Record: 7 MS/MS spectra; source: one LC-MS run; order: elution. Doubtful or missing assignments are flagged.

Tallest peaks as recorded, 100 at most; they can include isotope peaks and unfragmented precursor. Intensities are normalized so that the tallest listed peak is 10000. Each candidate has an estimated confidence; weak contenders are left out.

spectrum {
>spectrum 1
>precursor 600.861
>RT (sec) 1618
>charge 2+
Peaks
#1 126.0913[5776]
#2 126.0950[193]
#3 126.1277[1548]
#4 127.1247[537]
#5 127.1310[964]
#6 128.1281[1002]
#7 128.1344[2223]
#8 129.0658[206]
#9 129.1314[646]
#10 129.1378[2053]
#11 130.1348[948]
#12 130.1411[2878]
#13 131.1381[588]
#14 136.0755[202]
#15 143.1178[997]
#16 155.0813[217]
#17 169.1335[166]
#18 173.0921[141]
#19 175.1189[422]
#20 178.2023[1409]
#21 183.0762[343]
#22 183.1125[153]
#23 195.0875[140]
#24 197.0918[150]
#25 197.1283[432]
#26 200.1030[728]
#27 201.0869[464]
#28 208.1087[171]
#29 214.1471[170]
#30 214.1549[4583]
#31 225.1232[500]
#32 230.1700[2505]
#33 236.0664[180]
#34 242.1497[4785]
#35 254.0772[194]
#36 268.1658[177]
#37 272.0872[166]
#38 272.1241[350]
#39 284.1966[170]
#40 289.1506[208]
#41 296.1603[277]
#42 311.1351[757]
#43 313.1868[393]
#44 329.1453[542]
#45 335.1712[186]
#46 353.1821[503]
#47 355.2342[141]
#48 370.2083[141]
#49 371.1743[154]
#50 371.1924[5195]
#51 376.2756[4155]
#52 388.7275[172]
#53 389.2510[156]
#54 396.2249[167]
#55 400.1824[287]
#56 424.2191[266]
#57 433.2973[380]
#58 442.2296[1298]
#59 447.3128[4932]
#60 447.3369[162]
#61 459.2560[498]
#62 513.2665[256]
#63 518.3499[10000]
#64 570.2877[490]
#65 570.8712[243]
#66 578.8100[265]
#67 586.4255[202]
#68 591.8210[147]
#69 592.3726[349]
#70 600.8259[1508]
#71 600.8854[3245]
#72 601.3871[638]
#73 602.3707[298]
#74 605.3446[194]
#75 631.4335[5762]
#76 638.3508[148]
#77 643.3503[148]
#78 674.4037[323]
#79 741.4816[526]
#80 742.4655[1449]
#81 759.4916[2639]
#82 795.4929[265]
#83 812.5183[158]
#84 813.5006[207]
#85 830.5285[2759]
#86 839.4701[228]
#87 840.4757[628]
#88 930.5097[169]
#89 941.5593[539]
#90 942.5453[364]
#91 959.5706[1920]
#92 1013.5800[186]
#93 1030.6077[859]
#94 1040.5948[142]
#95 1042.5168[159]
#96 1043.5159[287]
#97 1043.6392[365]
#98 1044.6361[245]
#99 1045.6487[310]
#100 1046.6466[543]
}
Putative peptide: ALGEANGVLK(+229.16), probability 0.55
Marked peaks:
| m/z | ion |
|---|---|
| 126.1277 | reporter ion |
| 127.1247 | reporter ion |
| 127.1310 | reporter ion |
| 128.1281 | reporter ion |
| 128.1344 | reporter ion |
| 129.1314 | reporter ion |
| 129.1378 | reporter ion |
| 130.1348 | reporter ion |
| 130.1411 | reporter ion |
| 131.1381 | reporter ion |
| 173.0921 | internal-EA-CO |
| 183.0762 | internal-EA-H2O |
| 201.0869 | internal-EA |
| 214.1549 | a(3) |
| 230.1700 | tag ion |
| 242.1497 | b(3) |
| 353.1821 | b(4)-H2O |
| 371.1924 | b(4) |
| 376.2756 | y(1) |
| 424.2191 | b(5)-H2O |
| 442.2296 | b(5) |
| 742.4655 | y(5)-NH3 |
| 759.4916 | y(5) |
| 813.5006 | y(6)-NH3 |
| 830.5285 | y(6) |
| 941.5593 | y(7)-H2O |
| 942.5453 | y(7)-NH3 |
| 959.5706 | y(7) |

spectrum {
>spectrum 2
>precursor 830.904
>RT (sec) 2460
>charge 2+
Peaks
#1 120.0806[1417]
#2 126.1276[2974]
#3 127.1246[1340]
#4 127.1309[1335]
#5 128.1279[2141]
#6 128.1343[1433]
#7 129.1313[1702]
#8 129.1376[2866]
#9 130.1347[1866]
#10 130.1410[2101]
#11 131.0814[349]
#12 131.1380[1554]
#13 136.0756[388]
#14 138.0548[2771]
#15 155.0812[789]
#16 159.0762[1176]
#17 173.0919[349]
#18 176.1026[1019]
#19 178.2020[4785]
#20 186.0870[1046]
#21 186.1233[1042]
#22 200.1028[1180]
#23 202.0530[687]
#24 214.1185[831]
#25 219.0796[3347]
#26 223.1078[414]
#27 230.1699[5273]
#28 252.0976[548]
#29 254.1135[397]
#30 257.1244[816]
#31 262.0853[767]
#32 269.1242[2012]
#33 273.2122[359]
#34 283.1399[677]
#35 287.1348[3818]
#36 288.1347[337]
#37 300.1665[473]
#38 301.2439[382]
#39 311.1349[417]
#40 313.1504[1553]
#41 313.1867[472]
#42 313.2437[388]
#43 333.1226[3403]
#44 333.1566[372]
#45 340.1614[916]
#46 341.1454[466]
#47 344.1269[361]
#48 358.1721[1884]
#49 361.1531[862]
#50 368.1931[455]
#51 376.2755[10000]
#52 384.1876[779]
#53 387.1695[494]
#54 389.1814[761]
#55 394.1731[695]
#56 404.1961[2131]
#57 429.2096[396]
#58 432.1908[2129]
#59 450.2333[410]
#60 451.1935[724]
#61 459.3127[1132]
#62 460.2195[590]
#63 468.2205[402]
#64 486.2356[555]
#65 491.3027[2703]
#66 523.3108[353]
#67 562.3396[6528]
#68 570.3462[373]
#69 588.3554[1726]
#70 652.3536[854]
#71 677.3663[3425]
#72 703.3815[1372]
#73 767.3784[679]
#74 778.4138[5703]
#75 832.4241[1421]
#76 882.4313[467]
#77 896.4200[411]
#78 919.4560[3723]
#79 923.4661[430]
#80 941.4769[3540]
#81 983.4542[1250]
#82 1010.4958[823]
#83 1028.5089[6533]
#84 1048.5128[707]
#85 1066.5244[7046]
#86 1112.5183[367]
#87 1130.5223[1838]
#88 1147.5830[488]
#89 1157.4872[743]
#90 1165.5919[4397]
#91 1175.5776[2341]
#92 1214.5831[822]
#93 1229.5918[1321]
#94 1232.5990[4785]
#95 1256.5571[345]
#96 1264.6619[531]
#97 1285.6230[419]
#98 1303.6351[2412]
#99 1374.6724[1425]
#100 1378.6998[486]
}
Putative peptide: none found

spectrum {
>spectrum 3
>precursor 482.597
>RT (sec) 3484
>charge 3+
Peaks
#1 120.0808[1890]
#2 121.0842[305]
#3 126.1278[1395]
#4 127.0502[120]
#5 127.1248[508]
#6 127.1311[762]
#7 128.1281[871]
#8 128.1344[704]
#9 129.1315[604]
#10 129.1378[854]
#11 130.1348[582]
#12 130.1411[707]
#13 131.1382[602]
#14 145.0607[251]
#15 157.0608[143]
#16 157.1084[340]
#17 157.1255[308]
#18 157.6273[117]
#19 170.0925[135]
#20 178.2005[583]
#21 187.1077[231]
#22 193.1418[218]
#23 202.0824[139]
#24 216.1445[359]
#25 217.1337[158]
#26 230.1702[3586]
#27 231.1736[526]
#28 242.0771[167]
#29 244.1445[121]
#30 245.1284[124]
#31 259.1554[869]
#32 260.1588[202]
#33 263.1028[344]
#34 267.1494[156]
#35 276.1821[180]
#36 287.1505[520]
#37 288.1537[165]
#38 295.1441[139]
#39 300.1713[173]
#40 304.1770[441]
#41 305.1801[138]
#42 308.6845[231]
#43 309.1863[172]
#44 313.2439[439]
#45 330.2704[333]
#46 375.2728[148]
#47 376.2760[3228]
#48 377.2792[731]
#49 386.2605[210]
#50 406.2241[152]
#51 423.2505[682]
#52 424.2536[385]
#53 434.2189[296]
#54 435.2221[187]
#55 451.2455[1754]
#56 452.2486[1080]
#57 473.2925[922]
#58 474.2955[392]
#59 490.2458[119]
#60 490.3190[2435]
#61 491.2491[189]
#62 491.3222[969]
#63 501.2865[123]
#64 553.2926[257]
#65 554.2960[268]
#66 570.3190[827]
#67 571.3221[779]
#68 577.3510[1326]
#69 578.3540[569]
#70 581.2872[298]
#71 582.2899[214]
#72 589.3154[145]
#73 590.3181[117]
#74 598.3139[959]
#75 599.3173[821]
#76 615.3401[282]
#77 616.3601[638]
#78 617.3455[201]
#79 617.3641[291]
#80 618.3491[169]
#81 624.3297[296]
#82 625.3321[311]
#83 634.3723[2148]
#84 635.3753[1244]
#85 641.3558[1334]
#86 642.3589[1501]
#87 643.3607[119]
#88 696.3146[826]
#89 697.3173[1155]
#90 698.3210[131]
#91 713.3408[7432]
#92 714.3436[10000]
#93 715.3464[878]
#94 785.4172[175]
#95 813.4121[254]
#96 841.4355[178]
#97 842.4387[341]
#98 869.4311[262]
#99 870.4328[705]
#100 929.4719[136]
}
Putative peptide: RFFFDVGSNK(+229.16), probability 0.99
Marked peaks:
| m/z | ion |
|---|---|
| 120.0808 | imm F |
| 121.0842 | imm F isotope |
| 126.1278 | reporter ion |
| 127.0502 | internal-GS-H2O |
| 127.1248 | reporter ion |
| 127.1311 | reporter ion |
| 128.1281 | reporter ion |
| 128.1344 | reporter ion |
| 129.1315 | reporter ion |
| 129.1378 | reporter ion |
| 130.1348 | reporter ion |
| 130.1411 | reporter ion |
| 131.1382 | reporter ion |
| 145.0607 | internal-GS |
| 202.0824 | internal-SN |
| 230.1702 | tag ion |
| 231.1736 | tag ion isotope |
| 263.1028 | internal-FD |
| 267.1494 | internal-FF-CO |
| 276.1821 | a(2) |
| 287.1505 | b(2)-NH3 |
| 288.1537 | b(2)-NH3 isotope |
| 295.1441 | internal-FF |
| 304.1770 | b(2) |
| 305.1801 | b(2) isotope |
| 308.6845 | y(4)-H2O++ |
| 309.1863 | y(4)-H2O++ isotope |
| 376.2760 | y(1) |
| 377.2792 | y(1) isotope |
| 423.2505 | a(3) |
| 424.2536 | a(3) isotope |
| 434.2189 | b(3)-NH3 |
| 435.2221 | b(3)-NH3 isotope |
| 451.2455 | b(3) |
| 452.2486 | b(3) isotope |
| 473.2925 | y(2)-NH3 |
| 474.2955 | y(2)-NH3 isotope |
| 490.3190 | y(2) |
| 491.3222 | y(2) isotope |
| 570.3190 | a(4) |
| 577.3510 | y(3) |
| 578.3540 | y(3) isotope |
| 581.2872 | b(4)-NH3 |
| 582.2899 | b(4)-NH3 isotope |
| 598.3139 | b(4) |
| 616.3601 | y(4)-H2O |
| 617.3455 | y(4)-NH3 |
| 617.3641 | y(4)-H2O isotope |
| 634.3723 | y(4) |
| 635.3753 | y(4) isotope |
| 696.3146 | b(5)-NH3 |
| 713.3408 | b(5) |
| 841.4355 | a(7) |
| 869.4311 | b(7) |

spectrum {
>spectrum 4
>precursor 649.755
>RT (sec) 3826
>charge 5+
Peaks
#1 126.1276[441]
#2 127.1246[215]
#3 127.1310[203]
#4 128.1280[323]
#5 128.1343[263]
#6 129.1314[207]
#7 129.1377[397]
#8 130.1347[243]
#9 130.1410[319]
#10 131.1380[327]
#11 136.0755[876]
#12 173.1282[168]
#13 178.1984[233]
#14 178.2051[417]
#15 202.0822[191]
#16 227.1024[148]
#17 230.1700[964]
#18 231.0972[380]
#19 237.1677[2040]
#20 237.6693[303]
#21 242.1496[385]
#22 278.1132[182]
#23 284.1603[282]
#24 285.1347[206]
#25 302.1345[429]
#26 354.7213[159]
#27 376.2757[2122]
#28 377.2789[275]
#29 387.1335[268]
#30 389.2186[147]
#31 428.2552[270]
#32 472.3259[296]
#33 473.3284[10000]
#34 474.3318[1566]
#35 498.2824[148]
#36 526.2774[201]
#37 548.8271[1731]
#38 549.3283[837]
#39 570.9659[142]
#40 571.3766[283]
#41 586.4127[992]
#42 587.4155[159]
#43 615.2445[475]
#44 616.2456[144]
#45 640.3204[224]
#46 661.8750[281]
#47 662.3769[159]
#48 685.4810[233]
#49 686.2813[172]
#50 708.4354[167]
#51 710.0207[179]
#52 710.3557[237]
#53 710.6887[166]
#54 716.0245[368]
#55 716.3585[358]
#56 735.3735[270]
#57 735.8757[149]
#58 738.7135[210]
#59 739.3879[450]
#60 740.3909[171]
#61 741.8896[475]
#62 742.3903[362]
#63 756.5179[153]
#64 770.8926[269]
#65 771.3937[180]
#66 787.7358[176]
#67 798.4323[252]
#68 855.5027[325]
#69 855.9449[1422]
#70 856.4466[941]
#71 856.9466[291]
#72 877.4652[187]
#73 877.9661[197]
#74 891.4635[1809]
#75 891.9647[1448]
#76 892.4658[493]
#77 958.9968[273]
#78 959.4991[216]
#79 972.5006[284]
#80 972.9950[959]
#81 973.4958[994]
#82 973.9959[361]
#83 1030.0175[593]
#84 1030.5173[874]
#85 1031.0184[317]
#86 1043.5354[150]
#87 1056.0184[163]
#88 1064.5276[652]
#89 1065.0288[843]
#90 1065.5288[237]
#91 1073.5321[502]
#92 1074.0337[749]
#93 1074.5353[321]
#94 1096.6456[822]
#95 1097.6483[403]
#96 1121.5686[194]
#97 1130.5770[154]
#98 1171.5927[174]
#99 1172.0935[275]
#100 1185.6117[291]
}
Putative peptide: IQFHNVK(+229.16)PEC(+57.02)LDAYNSLTEAVLPK(+229.16), probability 0.99
Marked peaks:
| m/z | ion |
|---|---|
| 126.1276 | reporter ion |
| 127.1246 | reporter ion |
| 127.1310 | reporter ion |
| 128.1280 | reporter ion |
| 128.1343 | reporter ion |
| 129.1314 | reporter ion |
| 129.1377 | reporter ion |
| 130.1347 | reporter ion |
| 130.1410 | reporter ion |
| 131.1380 | reporter ion |
| 136.0755 | imm Y |
| 202.0822 | internal-NS |
| 227.1024 | internal-PE |
| 230.1700 | tag ion |
| 231.0972 | internal-TE |
| 237.1677 | y(2)++ |
| 237.6693 | y(2)++ isotope |
| 242.1496 | b(2) |
| 278.1132 | internal-YN |
| 285.1347 | internal-FH |
| 302.1345 | internal-TEA |
| 376.2757 | y(1) |
| 377.2789 | y(1) isotope |
| 387.1335 | internal-PEC(+57.02) |
| 389.2186 | b(3) |
| 473.3284 | y(2) |
| 474.3318 | y(2) isotope |
| 498.2824 | a(4) |
| 526.2774 | b(4) |
| 548.8271 | b(7)++ |
| 549.3283 | b(7)++ isotope |
| 570.9659 | b(12)+++ |
| 571.3766 | internal-NVK(+229.16) |
| 586.4127 | y(3) |
| 587.4155 | y(3) isotope |
| 615.2445 | internal-PEC(+57.02)LD |
| 616.2456 | internal-PEC(+57.02)LD isotope |
| 640.3204 | b(5) |
| 661.8750 | b(9)++ |
| 662.3769 | b(9)++ isotope |
| 685.4810 | y(4) |
| 686.2813 | internal-PEC(+57.02)LDA |
| 708.4354 | internal-HNVK(+229.16) |
| 716.0245 | b(16)+++ |
| 716.3585 | b(16)+++ isotope |
| 739.3879 | b(6) |
| 740.3909 | b(6) isotope |
| 741.8896 | b(10)++ |
| 742.3903 | b(10)++ isotope |
| 756.5179 | y(5) |
| 798.4323 | b(11)++ |
| 855.9449 | b(12)++ |
| 856.4466 | b(12)++ isotope |
| 856.9466 | b(12)++ 2nd isotope |
| 891.4635 | b(13)++ |
| 891.9647 | b(13)++ isotope |
| 892.4658 | b(13)++ 2nd isotope |
| 972.9950 | b(14)++ |
| 973.4958 | b(14)++ isotope |
| 973.9959 | b(14)++ 2nd isotope |
| 1030.0175 | b(15)++ |
| 1030.5173 | b(15)++ isotope |
| 1031.0184 | b(15)++ 2nd isotope |
| 1064.5276 | b(16)-H2O++ |
| 1065.0288 | b(16)-H2O++ isotope |
| 1065.5288 | b(16)-H2O++ 2nd isotope |
| 1073.5321 | b(16)++ |
| 1074.0337 | b(16)++ isotope |
| 1074.5353 | b(16)++ 2nd isotope |
| 1096.6456 | b(7) |
| 1097.6483 | b(7) isotope |
| 1121.5686 | b(17)-NH3++ |
| 1171.5927 | b(18)-H2O++ |
| 1172.0935 | b(18)-NH3++ |

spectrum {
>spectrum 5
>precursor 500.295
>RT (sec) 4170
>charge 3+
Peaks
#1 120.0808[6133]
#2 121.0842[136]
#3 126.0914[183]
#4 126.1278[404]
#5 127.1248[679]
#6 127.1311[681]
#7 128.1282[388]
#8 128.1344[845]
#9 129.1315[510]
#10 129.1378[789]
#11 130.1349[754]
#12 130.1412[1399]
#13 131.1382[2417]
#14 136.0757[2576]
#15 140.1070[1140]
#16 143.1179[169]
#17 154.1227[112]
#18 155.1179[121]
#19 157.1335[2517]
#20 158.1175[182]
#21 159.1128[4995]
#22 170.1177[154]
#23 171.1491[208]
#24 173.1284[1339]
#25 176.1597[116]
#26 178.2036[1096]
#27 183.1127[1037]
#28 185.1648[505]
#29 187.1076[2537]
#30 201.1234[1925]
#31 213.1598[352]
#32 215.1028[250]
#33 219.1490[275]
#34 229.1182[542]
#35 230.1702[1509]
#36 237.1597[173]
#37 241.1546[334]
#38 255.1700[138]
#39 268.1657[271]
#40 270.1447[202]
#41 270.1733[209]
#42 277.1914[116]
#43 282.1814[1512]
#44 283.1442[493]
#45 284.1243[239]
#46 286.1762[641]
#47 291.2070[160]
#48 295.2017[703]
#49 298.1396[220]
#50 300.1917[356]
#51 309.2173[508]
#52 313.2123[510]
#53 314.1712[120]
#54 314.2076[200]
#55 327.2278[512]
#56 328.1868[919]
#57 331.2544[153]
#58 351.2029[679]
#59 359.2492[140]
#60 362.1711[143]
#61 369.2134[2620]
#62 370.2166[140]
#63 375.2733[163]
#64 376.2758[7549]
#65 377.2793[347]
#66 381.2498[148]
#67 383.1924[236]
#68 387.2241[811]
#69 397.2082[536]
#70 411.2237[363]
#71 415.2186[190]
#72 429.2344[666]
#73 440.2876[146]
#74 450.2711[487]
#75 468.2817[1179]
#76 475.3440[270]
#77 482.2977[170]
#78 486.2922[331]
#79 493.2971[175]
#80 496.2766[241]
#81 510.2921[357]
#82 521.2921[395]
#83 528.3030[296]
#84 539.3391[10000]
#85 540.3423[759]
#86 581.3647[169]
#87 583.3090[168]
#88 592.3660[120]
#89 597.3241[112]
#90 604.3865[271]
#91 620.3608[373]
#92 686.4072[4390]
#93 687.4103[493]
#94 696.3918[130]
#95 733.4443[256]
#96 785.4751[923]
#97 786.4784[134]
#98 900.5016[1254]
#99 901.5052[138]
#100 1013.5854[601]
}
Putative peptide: SVVTVIDVFYK(+229.16), probability 0.99
Marked peaks:
| m/z | ion |
|---|---|
| 120.0808 | imm F |
| 121.0842 | imm F isotope |
| 126.1278 | reporter ion |
| 127.1248 | reporter ion |
| 127.1311 | reporter ion |
| 128.1282 | reporter ion |
| 128.1344 | reporter ion |
| 129.1315 | reporter ion |
| 129.1378 | reporter ion |
| 130.1349 | reporter ion |
| 130.1412 | reporter ion |
| 131.1382 | reporter ion |
| 136.0757 | imm Y |
| 159.1128 | a(2) |
| 173.1284 | internal-VT-CO |
| 183.1127 | internal-VT-H2O |
| 185.1648 | internal-VI-CO |
| 187.1076 | b(2) |
| 201.1234 | internal-VT |
| 213.1598 | internal-VI |
| 215.1028 | internal-DV |
| 229.1182 | internal-ID |
| 230.1702 | tag ion |
| 268.1657 | b(3)-H2O |
| 270.1733 | y(2)++ |
| 282.1814 | internal-VVT-H2O |
| 286.1762 | b(3) |
| 300.1917 | internal-VVT |
| 314.2076 | internal-TVI |
| 328.1868 | internal-VID |
| 359.2492 | y(1)-NH3 |
| 362.1711 | internal-DVF |
| 369.2134 | b(4)-H2O |
| 370.2166 | b(4)-H2O isotope |
| 376.2758 | y(1) |
| 377.2793 | y(1) isotope |
| 387.2241 | b(4) |
| 429.2344 | internal-TVID |
| 468.2817 | b(5)-H2O |
| 486.2922 | b(5) |
| 539.3391 | y(2) |
| 540.3423 | y(2) isotope |
| 581.3647 | b(6)-H2O |
| 686.4072 | y(3) |
| 687.4103 | y(3) isotope |
| 696.3918 | b(7)-H2O |
| 785.4751 | y(4) |
| 786.4784 | y(4) isotope |
| 900.5016 | y(5) |
| 901.5052 | y(5) isotope |
| 1013.5854 | y(6) |

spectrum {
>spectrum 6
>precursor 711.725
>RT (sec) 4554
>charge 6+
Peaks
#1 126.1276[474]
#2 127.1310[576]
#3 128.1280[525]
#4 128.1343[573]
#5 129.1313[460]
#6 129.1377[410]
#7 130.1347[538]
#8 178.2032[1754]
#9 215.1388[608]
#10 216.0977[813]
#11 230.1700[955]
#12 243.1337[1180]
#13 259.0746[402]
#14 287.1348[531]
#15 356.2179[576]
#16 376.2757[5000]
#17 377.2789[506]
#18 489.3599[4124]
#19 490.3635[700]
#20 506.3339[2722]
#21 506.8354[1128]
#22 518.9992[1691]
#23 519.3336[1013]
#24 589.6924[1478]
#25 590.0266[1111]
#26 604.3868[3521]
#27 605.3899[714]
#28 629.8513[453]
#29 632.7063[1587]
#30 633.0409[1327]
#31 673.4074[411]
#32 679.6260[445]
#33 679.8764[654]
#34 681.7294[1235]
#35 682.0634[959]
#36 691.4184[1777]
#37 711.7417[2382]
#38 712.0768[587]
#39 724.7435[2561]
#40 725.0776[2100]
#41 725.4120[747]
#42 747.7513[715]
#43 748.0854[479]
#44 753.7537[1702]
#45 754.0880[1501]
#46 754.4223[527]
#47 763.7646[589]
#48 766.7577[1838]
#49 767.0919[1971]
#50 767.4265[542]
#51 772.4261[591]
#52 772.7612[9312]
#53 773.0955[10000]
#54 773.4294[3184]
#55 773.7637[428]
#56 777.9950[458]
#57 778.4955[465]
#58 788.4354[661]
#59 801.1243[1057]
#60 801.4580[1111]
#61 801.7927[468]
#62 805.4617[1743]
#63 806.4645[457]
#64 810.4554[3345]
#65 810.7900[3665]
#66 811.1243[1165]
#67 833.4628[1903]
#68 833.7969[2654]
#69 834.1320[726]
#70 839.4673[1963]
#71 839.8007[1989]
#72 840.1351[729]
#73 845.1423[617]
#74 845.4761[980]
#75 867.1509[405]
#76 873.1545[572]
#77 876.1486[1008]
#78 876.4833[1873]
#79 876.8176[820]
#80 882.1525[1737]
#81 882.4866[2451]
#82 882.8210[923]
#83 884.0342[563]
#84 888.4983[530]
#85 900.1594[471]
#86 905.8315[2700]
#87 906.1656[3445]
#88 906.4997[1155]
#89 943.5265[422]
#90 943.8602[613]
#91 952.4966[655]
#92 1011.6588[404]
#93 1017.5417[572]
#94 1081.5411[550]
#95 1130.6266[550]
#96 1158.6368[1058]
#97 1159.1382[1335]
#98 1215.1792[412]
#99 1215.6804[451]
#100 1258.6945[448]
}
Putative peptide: (+229.16)-IVK(+229.16)PN(+0.98)GEK(+229.16)PDEFESGISQALLELEM(+15.99)NSDLK(+229.16) isolated at M+1, probability 0.90
Marked peaks:
| m/z | ion |
|---|---|
| 126.1276 | reporter ion |
| 127.1310 | reporter ion |
| 128.1280 | reporter ion |
| 128.1343 | reporter ion |
| 129.1313 | reporter ion |
| 129.1377 | reporter ion |
| 130.1347 | reporter ion |
| 215.1388 | internal-LE-CO |
| 216.0977 | internal-SQ |
| 230.1700 | tag ion |
| 243.1337 | internal-LE |
| 287.1348 | internal-SQA |
| 356.2179 | internal-LLE |
| 376.2757 | y(1) |
| 377.2789 | y(1) isotope |
| 489.3599 | y(2) |
| 490.3635 | y(2) isotope |
| 506.3339 | b(5)++ |
| 506.8354 | b(5)++ isotope |
| 518.9992 | b(8)+++ |
| 519.3336 | b(8)+++ isotope |
| 589.6924 | b(10)+++ |
| 590.0266 | b(10)+++ isotope |
| 604.3868 | y(3) |
| 605.3899 | y(3) isotope |
| 632.7063 | b(11)+++ |
| 633.0409 | b(11)+++ isotope |
| 673.4074 | y(4)-H2O |
| 681.7294 | b(12)+++ |
| 682.0634 | b(12)+++ isotope |
| 691.4184 | y(4) |
| 724.7435 | b(13)+++ |
| 725.0776 | b(13)+++ isotope |
| 725.4120 | b(13)+++ 2nd isotope |
| 753.7537 | b(14)+++ |
| 754.0880 | b(14)+++ isotope |
| 754.4223 | b(14)+++ 2nd isotope |
| 772.7612 | b(15)+++ |
| 773.0955 | b(15)+++ isotope |
| 773.4294 | b(15)+++ 2nd isotope |
| 773.7637 | b(15)+++ 3rd isotope |
| 777.9950 | b(8)++ |
| 778.4955 | b(8)++ isotope |
| 788.4354 | y(5)-NH3 |
| 805.4617 | y(5) |
| 806.4645 | y(5) isotope |
| 810.4554 | b(16)+++ |
| 810.7900 | b(16)+++ isotope |
| 811.1243 | b(16)+++ 2nd isotope |
| 839.4673 | b(17)+++ |
| 839.8007 | b(17)+++ isotope |
| 840.1351 | b(17)+++ 2nd isotope |
| 882.1525 | b(18)+++ |
| 882.4866 | b(18)+++ isotope |
| 882.8210 | b(18)+++ 2nd isotope |
| 884.0342 | b(10)++ |
| 888.4983 | y(6)-CH4SO |
| 905.8315 | b(19)+++ |
| 906.1656 | b(19)+++ isotope |
| 906.4997 | b(19)+++ 2nd isotope |
| 943.5265 | b(20)+++ |
| 943.8602 | b(20)+++ isotope |
| 952.4966 | y(6) |
| 1011.6588 | b(5) |
| 1017.5417 | y(7)-CH4SO |
| 1081.5411 | y(7) |
| 1130.6266 | y(8)-CH4SO |
| 1158.6368 | b(15)++ |
| 1159.1382 | b(15)++ isotope |
| 1215.1792 | b(16)++ |
| 1215.6804 | b(16)++ isotope |
| 1258.6945 | b(17)++ |

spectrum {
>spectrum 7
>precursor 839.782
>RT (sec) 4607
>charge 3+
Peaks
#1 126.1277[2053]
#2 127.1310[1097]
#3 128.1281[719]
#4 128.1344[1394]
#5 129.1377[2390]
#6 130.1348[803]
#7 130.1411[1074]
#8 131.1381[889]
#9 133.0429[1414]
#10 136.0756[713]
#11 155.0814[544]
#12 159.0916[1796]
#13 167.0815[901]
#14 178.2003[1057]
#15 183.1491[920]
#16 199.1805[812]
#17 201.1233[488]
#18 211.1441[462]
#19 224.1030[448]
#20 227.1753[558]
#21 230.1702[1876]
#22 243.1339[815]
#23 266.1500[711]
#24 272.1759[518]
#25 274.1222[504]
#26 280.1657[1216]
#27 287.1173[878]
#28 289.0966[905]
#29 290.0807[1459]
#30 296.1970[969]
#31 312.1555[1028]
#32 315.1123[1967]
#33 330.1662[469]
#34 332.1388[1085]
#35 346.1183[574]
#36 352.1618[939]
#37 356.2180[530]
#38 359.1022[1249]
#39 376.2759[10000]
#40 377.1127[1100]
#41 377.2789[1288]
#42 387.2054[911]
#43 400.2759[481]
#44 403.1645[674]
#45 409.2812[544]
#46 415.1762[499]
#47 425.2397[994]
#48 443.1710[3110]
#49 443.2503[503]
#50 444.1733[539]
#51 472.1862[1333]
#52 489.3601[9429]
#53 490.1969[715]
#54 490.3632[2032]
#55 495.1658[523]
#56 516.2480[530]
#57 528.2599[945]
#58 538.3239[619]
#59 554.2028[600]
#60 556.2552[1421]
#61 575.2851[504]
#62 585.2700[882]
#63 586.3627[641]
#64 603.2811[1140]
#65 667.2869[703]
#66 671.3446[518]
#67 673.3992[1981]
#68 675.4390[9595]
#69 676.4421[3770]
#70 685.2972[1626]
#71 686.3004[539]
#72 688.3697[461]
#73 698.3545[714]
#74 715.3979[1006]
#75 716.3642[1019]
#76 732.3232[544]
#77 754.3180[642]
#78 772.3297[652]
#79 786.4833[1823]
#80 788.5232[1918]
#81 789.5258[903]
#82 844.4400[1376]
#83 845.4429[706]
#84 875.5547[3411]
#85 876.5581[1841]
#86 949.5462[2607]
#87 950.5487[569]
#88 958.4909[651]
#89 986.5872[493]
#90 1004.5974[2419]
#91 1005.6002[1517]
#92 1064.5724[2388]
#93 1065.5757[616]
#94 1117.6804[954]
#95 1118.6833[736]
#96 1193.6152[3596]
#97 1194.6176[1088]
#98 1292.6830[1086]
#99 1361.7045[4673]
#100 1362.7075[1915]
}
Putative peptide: LLC(+57.02)ESLLEPGC(+57.02)QLESLWIK(+229.16), probability 0.99
Marked peaks:
| m/z | ion |
|---|---|
| 126.1277 | reporter ion |
| 127.1310 | reporter ion |
| 128.1281 | reporter ion |
| 128.1344 | reporter ion |
| 129.1377 | reporter ion |
| 130.1348 | reporter ion |
| 130.1411 | reporter ion |
| 131.1381 | reporter ion |
| 133.0429 | imm C(cam) |
| 155.0814 | internal-PG |
| 159.0916 | imm W |
| 199.1805 | a(2) |
| 201.1233 | internal-SL |
| 227.1753 | b(2) |
| 230.1702 | tag ion |
| 243.1339 | internal-LE |
| 274.1222 | internal-LC(+57.02) |
| 289.0966 | internal-C(+57.02)Q |
| 290.0807 | internal-C(+57.02)E |
| 312.1555 | internal-ESL-H2O |
| 315.1123 | internal-PGC(+57.02) |
| 330.1662 | internal-ESL |
| 346.1183 | internal-GC(+57.02)Q |
| 356.2180 | internal-LLE |
| 359.1022 | internal-C(+57.02)ES-H2O |
| 376.2759 | y(1) |
| 377.1127 | internal-C(+57.02)ES |
| 377.2789 | y(1) isotope |
| 387.2054 | b(3) |
| 403.1645 | internal-LC(+57.02)E |
| 443.1710 | internal-PGC(+57.02)Q |
| 443.2503 | internal-ESLL |
| 444.1733 | internal-PGC(+57.02)Q isotope |
| 489.3601 | y(2) |
| 490.1969 | internal-LC(+57.02)ES |
| 490.3632 | y(2) isotope |
| 516.2480 | b(4) |
| 556.2552 | internal-PGC(+57.02)QL |
| 575.2851 | a(5) |
| 585.2700 | b(5)-H2O |
| 603.2811 | b(5) |
| 675.4390 | y(3) |
| 676.4421 | y(3) isotope |
| 685.2972 | internal-PGC(+57.02)QLE |
| 686.3004 | internal-PGC(+57.02)QLE isotope |
| 688.3697 | a(6) |
| 698.3545 | b(6)-H2O |
| 716.3642 | b(6) |
| 788.5232 | y(4) |
| 789.5258 | y(4) isotope |
| 875.5547 | y(5) |
| 876.5581 | y(5) isotope |
| 958.4909 | b(8) |
| 986.5872 | y(6)-H2O |
| 1004.5974 | y(6) |
| 1005.6002 | y(6) isotope |
| 1117.6804 | y(7) |
| 1118.6833 | y(7) isotope |
| 1193.6152 | y(18)-H2O++ |

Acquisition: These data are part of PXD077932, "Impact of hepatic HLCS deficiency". The sample analysed here came from Mus musculus. Recorded for this sample: run type: fraction series; material: liver; genotype: Hlcs floxed; time: 24 h fasted; tmt mix: eGFP-injected control and iCre-injected Hlcs liver knockout; fraction: 7. Peptides were generated by digestion with trypsin. MS instrument: Orbitrap Fusion Lumos | fragmentation: HCD.